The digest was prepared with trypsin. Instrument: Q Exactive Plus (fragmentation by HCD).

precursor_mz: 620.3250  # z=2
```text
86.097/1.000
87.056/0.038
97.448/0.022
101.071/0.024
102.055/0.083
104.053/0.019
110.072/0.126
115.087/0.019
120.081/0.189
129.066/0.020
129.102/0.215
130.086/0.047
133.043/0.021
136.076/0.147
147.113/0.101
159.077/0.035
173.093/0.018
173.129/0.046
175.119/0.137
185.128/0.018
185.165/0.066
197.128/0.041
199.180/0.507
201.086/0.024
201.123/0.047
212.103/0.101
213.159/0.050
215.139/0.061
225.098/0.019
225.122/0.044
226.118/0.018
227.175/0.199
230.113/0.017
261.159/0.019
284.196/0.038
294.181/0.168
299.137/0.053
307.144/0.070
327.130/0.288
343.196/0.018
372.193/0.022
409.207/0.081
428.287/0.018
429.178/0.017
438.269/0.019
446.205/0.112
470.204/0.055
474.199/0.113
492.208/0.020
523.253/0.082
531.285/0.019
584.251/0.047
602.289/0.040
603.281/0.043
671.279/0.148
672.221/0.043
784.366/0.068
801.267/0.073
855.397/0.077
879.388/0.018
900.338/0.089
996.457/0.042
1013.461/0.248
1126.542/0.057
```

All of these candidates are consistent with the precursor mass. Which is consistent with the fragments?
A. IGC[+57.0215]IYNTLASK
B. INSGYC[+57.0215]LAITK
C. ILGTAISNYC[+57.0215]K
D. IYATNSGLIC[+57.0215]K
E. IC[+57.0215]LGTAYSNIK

C = ILGTAISNYC[+57.0215]K. b and y ions that find a matching peak: 2 for A, 4 for B, 11 for C, 3 for D and 2 for E.

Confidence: confident
Marked peaks:
immonium L/I 86.097
immonium N 87.056
y1-H2O 129.102
y1-NH3 130.086
immonium C(cam) 133.043
immonium Y 136.076
y1 147.113
int. GT 159.077
int. TA 173.093
int. IS-CO 173.129
int. AI 185.128
a2 199.180
int. IS 201.123
int. GTA-H2O 212.103
b2 227.175
int. GTA 230.113
b3 284.196
y2 307.144
int. LGTA 343.196
b5-H2O 438.269
y3 470.204
y4 584.251
y5 671.279
y6 784.366
y7 855.397
y9-NH3 996.457
y9 1013.461
y10 1126.542